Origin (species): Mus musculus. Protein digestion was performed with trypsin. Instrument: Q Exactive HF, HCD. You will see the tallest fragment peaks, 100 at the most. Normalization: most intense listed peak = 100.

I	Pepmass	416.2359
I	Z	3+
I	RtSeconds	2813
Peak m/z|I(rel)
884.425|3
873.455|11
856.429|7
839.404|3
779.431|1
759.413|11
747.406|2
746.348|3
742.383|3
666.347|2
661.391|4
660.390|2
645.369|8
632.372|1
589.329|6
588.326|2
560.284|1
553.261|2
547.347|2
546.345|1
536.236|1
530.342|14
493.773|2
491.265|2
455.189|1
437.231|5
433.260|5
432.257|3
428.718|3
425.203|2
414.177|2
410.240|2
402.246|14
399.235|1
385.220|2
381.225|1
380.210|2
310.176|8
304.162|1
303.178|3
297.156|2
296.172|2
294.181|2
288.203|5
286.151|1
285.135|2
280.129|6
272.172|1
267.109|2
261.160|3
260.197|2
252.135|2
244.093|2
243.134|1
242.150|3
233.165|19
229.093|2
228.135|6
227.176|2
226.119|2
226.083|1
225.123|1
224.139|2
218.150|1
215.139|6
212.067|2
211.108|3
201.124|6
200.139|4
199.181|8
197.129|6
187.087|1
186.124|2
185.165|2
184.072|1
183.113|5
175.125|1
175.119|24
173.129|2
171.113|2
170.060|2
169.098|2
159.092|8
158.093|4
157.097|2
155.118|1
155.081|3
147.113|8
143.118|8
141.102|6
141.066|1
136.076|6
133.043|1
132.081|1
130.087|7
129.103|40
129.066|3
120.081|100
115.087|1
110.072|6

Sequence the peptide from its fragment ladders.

The precursor has m/z 416.2359 and charge 3+, which gives a neutral mass of 1245.686 Da.

y ladder, starting at 19.018 for water plus a proton, read from the C-terminus:
y1 175.119: +156.101 = R
y2 288.203: +113.084 = L/I
y3 402.246: +114.043 = N
y4 530.342: +128.096 = K
y5 645.369: +115.027 = D
y6 759.413: +114.044 = N
y7 873.455: +114.042 = N
Subtracting the last y ion from MH+: 373.24 = unidentified residues

So far the sequence reads (373.24 Da)NNDKNLR, with masses in place of the unread parts. L is written for L/I.

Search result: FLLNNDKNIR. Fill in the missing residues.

373.24 Da is FLL, whose residues add up to 373.237.
Its calculated mass is 1245.683 Da, and the precursor gives 1245.686.

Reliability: 0.99
Ion assignments:
- imm. F, 120.08
- y(1)-NH3+, 158.09
- y(1)+, 175.12
- internal-LL-CO, 199.18
- internal-LN-CO, 200.14
- internal-LL, 227.18
- internal-LN, 228.14
- internal-NN, 229.09
- a(2)+, 233.17
- b(2)+, 261.16
- y(2)+, 288.20
- y(6)++, 380.21
- y(3)-NH3+, 385.22
- y(3)+, 402.25
- y(7)-NH3++, 428.72
- y(7)++, 437.23
- y(8)++, 493.77
- y(4)+, 530.34
- y(5)+, 645.37
- y(6)-NH3+, 742.38
- y(6)+, 759.41
- y(7)-NH3+, 856.43
- y(7)+, 873.46